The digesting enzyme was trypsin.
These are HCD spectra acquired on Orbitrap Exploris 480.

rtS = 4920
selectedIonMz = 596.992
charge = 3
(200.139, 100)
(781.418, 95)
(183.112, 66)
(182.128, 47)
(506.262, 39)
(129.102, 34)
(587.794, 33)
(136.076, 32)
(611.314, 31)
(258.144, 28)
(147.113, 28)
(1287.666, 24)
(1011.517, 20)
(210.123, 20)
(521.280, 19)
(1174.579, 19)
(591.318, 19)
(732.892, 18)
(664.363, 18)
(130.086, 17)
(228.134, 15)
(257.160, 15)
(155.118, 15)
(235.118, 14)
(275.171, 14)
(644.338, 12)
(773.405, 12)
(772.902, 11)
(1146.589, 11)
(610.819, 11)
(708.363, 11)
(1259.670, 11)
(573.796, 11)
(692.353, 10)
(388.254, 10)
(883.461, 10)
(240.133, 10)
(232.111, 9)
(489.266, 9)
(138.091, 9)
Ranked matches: {"QVPHFRTIMQYLQK": "90%"}
Molecular formula: C82H129N23O20S; Calculated mass: 1787.9505 Da; Explained intensity: 62%; Bond coverage: 6 of 13; Order not fixed by the main ion series: Q1-V2, F5-Y11
Fragment matches: 147.11 y1 +K | 275.17 y2 +Q | 138.09 y2^2 | 388.25 y3 +L | 664.36 y10^2 | 732.89 y11^2 +H | 781.42 y12^2 +P | 521.28 y12^3 | 228.13 b2 +QV | 129.10 y1-H2O | 130.09 y1-NH3 | 257.16 y2-H2O | 258.14 y2-NH3 | 772.90 y12-NH3^2 | 210.12 b2-H2O | 610.82 b10-H2O^2 | 611.31 b10-NH3^2 | 692.35 b11-H2O^2 | 200.14 a2 | 591.32 precursor-NH3^3 | 235.12 PH internal | 136.08 imm. Y | 773.41 y12-NH3^2 isotope